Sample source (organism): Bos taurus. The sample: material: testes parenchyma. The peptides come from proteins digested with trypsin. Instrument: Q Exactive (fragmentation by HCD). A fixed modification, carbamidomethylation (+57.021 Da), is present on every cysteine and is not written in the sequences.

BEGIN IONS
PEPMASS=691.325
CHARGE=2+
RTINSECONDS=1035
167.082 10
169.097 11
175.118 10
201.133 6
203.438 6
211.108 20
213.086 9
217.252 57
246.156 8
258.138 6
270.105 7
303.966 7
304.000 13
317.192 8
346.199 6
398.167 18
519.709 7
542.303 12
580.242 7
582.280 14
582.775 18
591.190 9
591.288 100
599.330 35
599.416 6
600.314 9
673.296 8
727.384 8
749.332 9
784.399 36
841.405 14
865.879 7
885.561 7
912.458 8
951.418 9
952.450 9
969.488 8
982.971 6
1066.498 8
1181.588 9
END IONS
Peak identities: {"y1 +R": 175.12, "y2 +A": 246.16, "y3 +A": 317.19, "y5 +PQ": 542.30, "y6 +G": 599.33, "y7 +Q": 727.38, "y8 +G": 784.40, "y9 +Q": 912.46, "y10 +G": 969.49, "y12²⁺ +PD": 591.29, "y10-NH3": 952.45, "y11-H2O": 1066.50, "y12-H2O²⁺": 582.28, "y12-NH3²⁺": 582.78, "b6-H2O": 580.24, "internal-AP": 169.10, "internal-PD": 213.09, "internal-PDGQ": 398.17}
Ranking: {"EAPDGQGQGPQAAR": 0.99}
Mods: none
Intensity explained: 58%
Backbone bonds with an ion: 10 of 13
From protein: Protein phosphatase 1 regulatory subunit (PPP1R12C, A0A3Q1LWP2)
Location: 611-624
Species: Bos taurus
Neutral mass: 1380.635 Da
Termini: one end was not made by the enzyme
Order not fixed by the main ion series: E1-A2, P3-D4, P10-Q11